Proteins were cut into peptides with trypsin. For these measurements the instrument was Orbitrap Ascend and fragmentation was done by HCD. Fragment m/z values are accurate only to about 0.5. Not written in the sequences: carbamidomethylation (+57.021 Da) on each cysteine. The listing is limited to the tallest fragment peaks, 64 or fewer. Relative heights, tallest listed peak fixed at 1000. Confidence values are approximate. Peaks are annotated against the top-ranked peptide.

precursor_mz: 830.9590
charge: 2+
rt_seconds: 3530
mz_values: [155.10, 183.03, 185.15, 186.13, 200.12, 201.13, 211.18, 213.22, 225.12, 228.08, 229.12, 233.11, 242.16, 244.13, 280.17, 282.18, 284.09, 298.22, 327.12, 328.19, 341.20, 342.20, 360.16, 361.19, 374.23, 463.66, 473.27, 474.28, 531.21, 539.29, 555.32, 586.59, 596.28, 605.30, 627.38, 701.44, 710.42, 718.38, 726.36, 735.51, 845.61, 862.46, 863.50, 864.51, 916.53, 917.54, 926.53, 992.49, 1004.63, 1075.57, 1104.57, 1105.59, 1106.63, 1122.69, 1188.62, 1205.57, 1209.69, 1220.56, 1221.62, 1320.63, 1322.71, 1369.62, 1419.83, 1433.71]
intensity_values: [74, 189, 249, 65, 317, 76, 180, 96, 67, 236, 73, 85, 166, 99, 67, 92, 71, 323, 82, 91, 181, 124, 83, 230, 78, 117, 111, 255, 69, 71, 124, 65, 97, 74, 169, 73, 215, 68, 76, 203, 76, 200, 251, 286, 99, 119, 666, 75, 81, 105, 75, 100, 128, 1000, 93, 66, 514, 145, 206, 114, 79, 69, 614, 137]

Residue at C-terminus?
R (arginine).

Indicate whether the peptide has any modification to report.
Yes - a heavy SILAC label on R15.

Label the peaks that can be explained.
185.15 is y1, 627.38 is y5, 926.53 is y8, 1122.69 is y10, 1209.69 is y11, 605.30 is y11²⁺, 1322.71 is y12, 1419.83 is y13, 710.42 is y13²⁺, 242.16 is b2, 539.29 is b5, 735.51 is b7, 1104.57 is y10-H2O, 1105.59 is y10-NH3, 701.44 is y13-H2O²⁺, 225.12 is b2-NH3, 718.38 is b7-NH3

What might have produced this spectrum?
  LQPLSPVPSDIEISR[+10.0083] (secure)

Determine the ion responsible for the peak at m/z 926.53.
Identity of m/z 926.53: y8 - the last 8 residues (PSDIEISR), charge 1+.

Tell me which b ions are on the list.
b2, b5 and b7.

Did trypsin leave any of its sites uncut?
It has none.

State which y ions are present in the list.
y1, y5, y8, y10, y11, y12 and y13.